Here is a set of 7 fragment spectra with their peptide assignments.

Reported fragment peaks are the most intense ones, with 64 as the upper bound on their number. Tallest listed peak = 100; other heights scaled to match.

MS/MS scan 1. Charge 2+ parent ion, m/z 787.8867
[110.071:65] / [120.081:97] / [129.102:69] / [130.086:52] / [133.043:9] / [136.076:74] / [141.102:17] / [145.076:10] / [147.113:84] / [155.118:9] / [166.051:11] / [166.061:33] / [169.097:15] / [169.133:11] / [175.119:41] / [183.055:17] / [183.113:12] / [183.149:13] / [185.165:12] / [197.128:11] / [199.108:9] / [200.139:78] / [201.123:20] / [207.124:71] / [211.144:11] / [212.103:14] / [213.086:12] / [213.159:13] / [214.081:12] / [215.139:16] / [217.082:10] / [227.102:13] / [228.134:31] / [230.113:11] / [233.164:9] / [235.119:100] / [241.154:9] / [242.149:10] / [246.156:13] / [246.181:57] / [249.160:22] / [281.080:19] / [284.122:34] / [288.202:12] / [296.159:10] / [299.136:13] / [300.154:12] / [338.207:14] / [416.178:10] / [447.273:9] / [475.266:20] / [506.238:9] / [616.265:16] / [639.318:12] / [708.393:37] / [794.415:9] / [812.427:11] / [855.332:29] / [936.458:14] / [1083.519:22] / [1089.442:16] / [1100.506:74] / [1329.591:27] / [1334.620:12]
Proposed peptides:
  [+27.9949]-LVPHPNSYFMDVK (0.85)
  something unlisted (0.15)
Chemical formula: C73H107N17O20S
Precursor error: -0.7 ppm
Matched intensity: 45%
Cleavages seen: 7 of 12
Species: Spodoptera frugiperda
Precursor neutral mass: 1573.759 Da
Matched peaks: 110.071 (imm(H)); 120.081 (imm(F)); 129.102 (y1-H2O); 130.086 (y1-NH3); 136.076 (imm(Y)); 147.113 (y1); 213.159 (a2); 241.154 (b2); 246.181 (y2); 299.136 (internal PNS); 338.207 (b3); 447.273 (a4); 475.266 (b4); 639.318 (y5); 936.458 (b8); 1083.519 (b9); 1100.506 (y9); 1329.591 (b11); 1334.620 (y11)

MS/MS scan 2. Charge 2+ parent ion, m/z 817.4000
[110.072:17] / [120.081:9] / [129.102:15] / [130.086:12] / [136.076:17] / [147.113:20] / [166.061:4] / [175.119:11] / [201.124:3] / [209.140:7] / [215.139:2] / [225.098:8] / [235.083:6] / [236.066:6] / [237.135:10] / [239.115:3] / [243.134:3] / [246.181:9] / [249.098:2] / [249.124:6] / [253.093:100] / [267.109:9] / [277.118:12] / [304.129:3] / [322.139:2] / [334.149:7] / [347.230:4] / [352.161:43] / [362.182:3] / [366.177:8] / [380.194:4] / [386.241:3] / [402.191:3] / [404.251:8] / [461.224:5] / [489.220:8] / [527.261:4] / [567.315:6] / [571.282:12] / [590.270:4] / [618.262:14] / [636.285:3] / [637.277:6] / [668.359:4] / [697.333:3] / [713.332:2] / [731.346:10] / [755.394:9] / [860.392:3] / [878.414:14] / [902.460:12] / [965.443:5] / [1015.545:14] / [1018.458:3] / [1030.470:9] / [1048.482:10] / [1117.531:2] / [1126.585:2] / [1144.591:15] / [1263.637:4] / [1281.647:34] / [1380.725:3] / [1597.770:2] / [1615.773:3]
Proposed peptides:
  DHVHEIFSTYGTVK via the M+1 peak (0.90)
Chemical formula: C74H109N19O23
Matched intensity: 85%
Cleavages seen: 12 of 13
Precursor neutral mass: 1632.785 Da (M+1 peak)
Matched peaks: 110.072 (imm(H)); 120.081 (imm(F)); 129.102 (y1-H2O); 130.086 (y1-NH3); 136.076 (imm(Y)); 147.113 (y1); 201.124 (internal TV); 209.140 (internal HV-CO); 215.139 (internal EI-CO); 225.098 (a2); 235.083 (b2-H2O); 237.135 (internal HV); 239.115 (internal HE-CO); 243.134 (internal EI); 246.181 (y2); 249.098 (internal HE-H2O); 253.093 (b2); 267.109 (internal HE); 304.129 (internal TYG-H2O); 322.139 (internal TYG); 334.149 (b3-H2O); 347.230 (y3); 352.161 (b3); 362.182 (internal HEI-H2O); 366.177 (internal VHE); 380.194 (internal HEI); 386.241 (y4-H2O); 404.251 (y4); 461.224 (a4); 489.220 (b4); 527.261 (internal HEIF); 567.315 (y5); 590.270 (a5); 618.262 (b5); 668.359 (y6); 713.332 (b6-H2O); 731.346 (b6); 755.394 (y7); 878.414 (b7); 902.460 (y8); 965.443 (b8); 1015.545 (y9); 1048.482 (b9-H2O); 1126.585 (y10-H2O); 1144.591 (y10); 1263.637 (y11-H2O); 1281.647 (y11); 1380.725 (y12)

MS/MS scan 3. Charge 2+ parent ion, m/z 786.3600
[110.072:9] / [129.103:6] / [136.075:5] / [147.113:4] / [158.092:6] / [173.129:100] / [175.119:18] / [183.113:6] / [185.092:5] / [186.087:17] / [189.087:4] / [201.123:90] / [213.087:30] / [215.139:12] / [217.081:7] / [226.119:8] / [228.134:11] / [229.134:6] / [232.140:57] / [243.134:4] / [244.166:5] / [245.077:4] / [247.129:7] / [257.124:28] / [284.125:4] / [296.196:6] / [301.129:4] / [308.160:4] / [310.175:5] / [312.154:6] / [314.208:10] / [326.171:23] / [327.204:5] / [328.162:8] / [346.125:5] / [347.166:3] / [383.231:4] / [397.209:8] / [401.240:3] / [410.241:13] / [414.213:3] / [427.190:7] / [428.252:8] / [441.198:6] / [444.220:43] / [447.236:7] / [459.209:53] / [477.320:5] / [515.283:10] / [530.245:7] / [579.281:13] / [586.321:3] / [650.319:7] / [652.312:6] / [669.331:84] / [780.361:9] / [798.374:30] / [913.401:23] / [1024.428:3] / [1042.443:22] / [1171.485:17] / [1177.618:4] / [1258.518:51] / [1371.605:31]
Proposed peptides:
  TVLSEEDEPQPN[+0.9840]GR (0.99)
Chemical formula: C64H102N18O28
Precursor error: -3.6 ppm
Matched intensity: 74%
Cleavages seen: 11 of 13
Precursor neutral mass: 1570.705 Da
Matched peaks: 158.092 (y1-NH3); 173.129 (a2); 175.119 (y1); 183.113 (b2-H2O); 185.092 (internal PN[+0.9840]-CO); 189.087 (internal SE-CO); 201.123 (b2); 213.087 (internal PN[+0.9840]); 217.081 (internal SE); 226.119 (internal PQ); 232.140 (y2); 245.077 (internal ED); 296.196 (b3-H2O); 314.208 (b3); 346.125 (internal SEE); 347.166 (y3); 383.231 (b4-H2O); 401.240 (b4); 427.190 (y4-NH3); 444.220 (y4); 459.209 (internal LSEE); 652.312 (y6-NH3); 669.331 (y6); 780.361 (y7-H2O); 798.374 (y7); 913.401 (y8); 1024.428 (y9-H2O); 1042.443 (y9); 1171.485 (y10); 1258.518 (y11); 1371.605 (y12)

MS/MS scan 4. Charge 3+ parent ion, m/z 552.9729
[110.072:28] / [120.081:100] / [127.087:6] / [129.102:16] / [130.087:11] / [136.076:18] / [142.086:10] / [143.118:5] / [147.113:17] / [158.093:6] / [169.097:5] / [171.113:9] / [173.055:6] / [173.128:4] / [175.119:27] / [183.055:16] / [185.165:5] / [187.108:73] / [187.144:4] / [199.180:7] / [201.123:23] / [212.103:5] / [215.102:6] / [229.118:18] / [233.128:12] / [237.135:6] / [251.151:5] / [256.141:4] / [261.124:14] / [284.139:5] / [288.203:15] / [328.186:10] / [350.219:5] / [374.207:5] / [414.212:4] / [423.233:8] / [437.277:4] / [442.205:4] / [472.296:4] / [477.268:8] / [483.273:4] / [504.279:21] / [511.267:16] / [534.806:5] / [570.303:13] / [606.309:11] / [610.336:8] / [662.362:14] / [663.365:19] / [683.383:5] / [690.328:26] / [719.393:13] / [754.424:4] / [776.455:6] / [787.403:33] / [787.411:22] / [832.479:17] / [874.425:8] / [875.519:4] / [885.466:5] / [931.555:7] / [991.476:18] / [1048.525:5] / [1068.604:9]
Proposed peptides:
  DVPYLHVLLEGSSVK via the M+1 peak (0.99)
Chemical formula: C76H122N18O23
Matched intensity: 33%
Cleavages seen: 7 of 14
Precursor neutral mass: 1655.897 Da (M+1 peak)
Matched peaks: 110.072 (imm(H)); 129.102 (y1-H2O); 130.087 (y1-NH3); 136.076 (imm(Y)); 147.113 (y1); 187.108 (a2); 215.102 (b2); 350.219 (internal LHV); 374.207 (internal PYL); 414.212 (internal YLH); 477.268 (y5); 511.267 (internal PYLH); 534.806 (y10++); 606.309 (y6); 610.336 (internal PYLHV); 719.393 (y7); 832.479 (y8); 1068.604 (y10)

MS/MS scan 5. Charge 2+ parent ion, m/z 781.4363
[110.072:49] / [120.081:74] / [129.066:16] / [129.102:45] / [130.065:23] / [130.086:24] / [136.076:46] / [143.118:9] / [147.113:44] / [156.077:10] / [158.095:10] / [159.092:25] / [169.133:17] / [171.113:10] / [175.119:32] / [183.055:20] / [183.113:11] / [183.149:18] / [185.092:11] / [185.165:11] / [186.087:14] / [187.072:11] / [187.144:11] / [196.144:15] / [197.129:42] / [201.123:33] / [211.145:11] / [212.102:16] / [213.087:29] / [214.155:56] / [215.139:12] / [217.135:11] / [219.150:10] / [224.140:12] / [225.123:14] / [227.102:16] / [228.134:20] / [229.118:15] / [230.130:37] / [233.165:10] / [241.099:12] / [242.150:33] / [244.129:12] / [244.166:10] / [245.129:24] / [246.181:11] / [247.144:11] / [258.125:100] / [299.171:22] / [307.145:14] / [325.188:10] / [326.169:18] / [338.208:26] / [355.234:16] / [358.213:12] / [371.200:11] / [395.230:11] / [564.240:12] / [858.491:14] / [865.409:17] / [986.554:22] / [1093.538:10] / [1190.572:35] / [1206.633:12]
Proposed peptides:
  QLLGYGAGELAELVK via the M+1 peak (0.90)
Chemical formula: C71H117N17O22
Matched intensity: 29%
Cleavages seen: 6 of 14
Species: Spodoptera frugiperda
Precursor neutral mass: 1560.858 Da (M+1 peak)
Matched peaks: 129.102 (y1-H2O); 130.086 (y1-NH3); 136.076 (imm(Y)); 147.113 (y1); 186.087 (internal GAG); 214.155 (a2); 224.140 (b2-H2O); 225.123 (b2-NH3); 242.150 (b2); 246.181 (y2); 338.208 (b3-NH3); 355.234 (b3); 395.230 (b4-NH3); 858.491 (y8); 986.554 (y10); 1206.633 (y12)

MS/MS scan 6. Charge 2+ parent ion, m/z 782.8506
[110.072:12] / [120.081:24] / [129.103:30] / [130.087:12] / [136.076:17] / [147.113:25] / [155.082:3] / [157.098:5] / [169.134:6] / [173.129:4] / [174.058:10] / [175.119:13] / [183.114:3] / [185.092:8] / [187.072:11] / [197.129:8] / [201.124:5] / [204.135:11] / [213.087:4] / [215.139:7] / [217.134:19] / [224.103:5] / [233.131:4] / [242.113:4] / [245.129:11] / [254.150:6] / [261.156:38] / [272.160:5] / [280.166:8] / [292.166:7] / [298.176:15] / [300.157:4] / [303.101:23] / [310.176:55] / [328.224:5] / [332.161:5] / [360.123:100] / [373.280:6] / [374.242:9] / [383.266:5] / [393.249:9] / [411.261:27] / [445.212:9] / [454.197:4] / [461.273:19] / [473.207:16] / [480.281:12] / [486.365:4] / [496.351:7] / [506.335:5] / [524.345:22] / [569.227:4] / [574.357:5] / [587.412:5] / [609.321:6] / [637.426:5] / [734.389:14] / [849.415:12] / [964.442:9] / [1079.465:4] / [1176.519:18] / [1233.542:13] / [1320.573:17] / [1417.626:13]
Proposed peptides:
  FPSGPDDN[+0.9840]C[+57.0215]ISIGGK (0.99)
Chemical formula: C66H101N17O25S
Precursor error: -0.6 ppm
Matched intensity: 39%
Cleavages seen: 14 of 14
Precursor neutral mass: 1563.687 Da
Matched peaks: 120.081 (imm(F)); 129.103 (y1-H2O); 130.087 (y1-NH3); 147.113 (y1); 204.135 (y2); 217.134 (a2); 224.103 (internal PSG-H2O); 242.113 (internal PSG); 245.129 (b2); 261.156 (y3); 332.161 (b3); 374.242 (y4); 454.197 (internal PSGPD); 461.273 (y5); 574.357 (y6); 734.389 (y7); 849.415 (y8); 964.442 (y9); 1079.465 (y10); 1176.519 (y11); 1233.542 (y12); 1320.573 (y13); 1417.626 (y14)

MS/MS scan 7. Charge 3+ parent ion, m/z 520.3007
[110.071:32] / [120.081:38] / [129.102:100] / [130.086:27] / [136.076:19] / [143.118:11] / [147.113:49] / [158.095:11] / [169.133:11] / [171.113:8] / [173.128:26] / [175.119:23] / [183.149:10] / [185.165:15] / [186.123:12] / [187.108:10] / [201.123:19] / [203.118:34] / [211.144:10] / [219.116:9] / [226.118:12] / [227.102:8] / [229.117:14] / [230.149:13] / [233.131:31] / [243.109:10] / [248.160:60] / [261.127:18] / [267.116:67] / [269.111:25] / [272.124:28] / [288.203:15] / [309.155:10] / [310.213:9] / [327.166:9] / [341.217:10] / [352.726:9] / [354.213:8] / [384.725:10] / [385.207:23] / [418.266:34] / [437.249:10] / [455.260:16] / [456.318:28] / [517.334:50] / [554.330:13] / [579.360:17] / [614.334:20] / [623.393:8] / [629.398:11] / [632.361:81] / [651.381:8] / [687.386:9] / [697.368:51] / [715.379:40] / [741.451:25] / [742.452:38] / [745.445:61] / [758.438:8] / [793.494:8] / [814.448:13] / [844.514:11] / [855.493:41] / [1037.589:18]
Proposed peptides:
  M[+15.9949]IKPGATVIDVGITK (0.95)
Chemical formula: C69H123N17O21S
Precursor error: +0.2 ppm
Matched intensity: 56%
Cleavages seen: 9 of 14
Species: Spodoptera frugiperda
Precursor neutral mass: 1557.880 Da
Matched peaks: 129.102 (y1-H2O); 130.086 (y1-NH3); 143.118 (internal GI-CO); 147.113 (y1); 171.113 (internal GI); 201.123 (y4-NH3++); 226.118 (internal PGA); 229.117 (internal ID); 230.149 (y2-H2O); 233.131 (a2); 248.160 (y2); 261.127 (b2); 272.124 (internal DVG); 327.166 (internal PGAT); 354.213 (internal KPGA); 385.207 (internal IDVG); 418.266 (y4); 455.260 (b9-H2O++); 517.334 (y5); 614.334 (b6); 632.361 (y6); 651.381 (b7-CH4SO); 687.386 (a7); 697.368 (b7-H2O); 715.379 (b7); 745.445 (y7); 814.448 (b8); 844.514 (y8)

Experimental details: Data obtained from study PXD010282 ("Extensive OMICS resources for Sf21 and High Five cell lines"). The study covers Spodoptera frugiperda and Trichoplusia ni. The peptides come from proteins digested with trypsin. Multiply charged fragments may be listed at their singly charged m/z, since the data were charge-deconvoluted.